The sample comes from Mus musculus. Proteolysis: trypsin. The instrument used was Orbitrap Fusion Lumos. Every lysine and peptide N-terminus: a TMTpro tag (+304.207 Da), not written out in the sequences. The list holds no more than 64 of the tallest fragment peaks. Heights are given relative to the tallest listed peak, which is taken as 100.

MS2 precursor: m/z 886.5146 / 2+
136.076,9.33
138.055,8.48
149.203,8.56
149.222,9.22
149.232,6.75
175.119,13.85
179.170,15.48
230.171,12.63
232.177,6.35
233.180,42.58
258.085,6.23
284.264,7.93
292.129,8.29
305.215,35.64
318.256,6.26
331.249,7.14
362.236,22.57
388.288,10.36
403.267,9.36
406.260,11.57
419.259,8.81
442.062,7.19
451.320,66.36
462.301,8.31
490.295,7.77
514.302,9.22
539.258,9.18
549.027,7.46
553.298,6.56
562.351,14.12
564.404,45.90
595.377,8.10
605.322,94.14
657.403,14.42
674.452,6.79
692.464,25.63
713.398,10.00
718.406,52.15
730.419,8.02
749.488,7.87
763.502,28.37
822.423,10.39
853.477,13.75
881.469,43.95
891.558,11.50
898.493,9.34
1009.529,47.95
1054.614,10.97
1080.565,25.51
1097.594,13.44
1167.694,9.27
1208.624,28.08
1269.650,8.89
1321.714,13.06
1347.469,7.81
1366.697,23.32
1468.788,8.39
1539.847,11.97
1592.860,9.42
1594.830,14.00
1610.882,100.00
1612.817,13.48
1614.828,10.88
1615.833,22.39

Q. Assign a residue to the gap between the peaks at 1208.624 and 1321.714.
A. The separation is 113.090, consistent with leucine or isoleucine (L/I) at residue mass 113.084.

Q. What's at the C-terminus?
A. Lysine (K).

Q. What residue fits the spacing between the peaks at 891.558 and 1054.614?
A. Observed 163.056, residue mass 163.063, matched to tyrosine (Y).

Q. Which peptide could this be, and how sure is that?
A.
1. GGADLYQAQLK, confident

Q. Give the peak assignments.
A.
136.076 imm. Y
292.129 internal-YQ
305.215 cleaved tag
362.236 b1
419.259 b2
451.320 y1
462.301 a3
490.295 b3
564.404 y2
605.322 b4
674.452 y3-H2O
692.464 y3
718.406 b5
763.502 y4
853.477 a6
881.469 b6
891.558 y5
1009.529 b7
1054.614 y6
1080.565 b8
1208.624 b9
1321.714 b10